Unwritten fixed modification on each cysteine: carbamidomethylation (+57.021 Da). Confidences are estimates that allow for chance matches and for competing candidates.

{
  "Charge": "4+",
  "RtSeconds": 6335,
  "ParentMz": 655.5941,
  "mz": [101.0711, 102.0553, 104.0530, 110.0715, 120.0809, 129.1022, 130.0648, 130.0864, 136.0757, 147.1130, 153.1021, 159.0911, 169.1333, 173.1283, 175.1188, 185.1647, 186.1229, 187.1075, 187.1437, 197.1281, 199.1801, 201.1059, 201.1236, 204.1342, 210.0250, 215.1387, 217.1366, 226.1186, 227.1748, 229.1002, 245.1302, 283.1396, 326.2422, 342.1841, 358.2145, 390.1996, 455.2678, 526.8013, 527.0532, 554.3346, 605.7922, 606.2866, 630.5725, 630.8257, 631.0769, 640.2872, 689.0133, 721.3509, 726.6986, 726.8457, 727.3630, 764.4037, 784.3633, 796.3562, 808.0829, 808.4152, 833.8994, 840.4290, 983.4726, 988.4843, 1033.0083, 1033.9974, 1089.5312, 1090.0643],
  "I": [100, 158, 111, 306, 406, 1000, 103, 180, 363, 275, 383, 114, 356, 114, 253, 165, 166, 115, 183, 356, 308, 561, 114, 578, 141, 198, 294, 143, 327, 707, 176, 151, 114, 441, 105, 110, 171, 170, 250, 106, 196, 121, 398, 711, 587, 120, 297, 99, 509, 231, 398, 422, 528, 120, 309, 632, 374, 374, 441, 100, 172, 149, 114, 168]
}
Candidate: VPMILVGNKVDLEGEREVSYGEGK selected as M+1 (90%)
PTMs: none
Calculated mass: 2617.3422 Da
Explained intensity: 62%
Protein: Ras-related protein Rap-2b (RAP2B, P61225)
Organism: Homo sapiens
Measured neutral mass: 2618.347 Da (M+1 peak)
Peak labels: y1 at 147.1130, y2 at 204.1342, y4 at 390.1996, y6 at 640.2872, y11²⁺ at 605.7922, y13²⁺ at 726.8457, y14²⁺ at 784.3633, y15²⁺ at 833.8994, y18²⁺ at 983.4726, y19²⁺ at 1033.0083, y19³⁺ at 689.0133, y20³⁺ at 726.6986, y21³⁺ at 764.4037, y22³⁺ at 808.0829, y23³⁺ at 840.4290, y23⁴⁺ at 630.5725, b2 at 197.1281, b5 at 554.3346, y1-H2O at 129.1022, y1-NH3 at 130.0864, y2-H2O at 186.1229, y2-NH3 at 187.1075, y7-H2O at 721.3509, a2 at 169.1333, int(ILV) at 326.2422, int(PMI) at 342.1841, int(MIL) at 358.2145, int(PMIL) at 455.2678, imm. E at 102.0553, imm. M at 104.0530, imm. Y at 136.0757, y23⁴⁺ M+1 at 630.8257, y23⁴⁺ M+2 at 631.0769, y22³⁺ M+1 at 808.4152

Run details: The sample was sourced from Homo sapiens. Peptides were generated by digestion with trypsin. Fragmentation = HCD.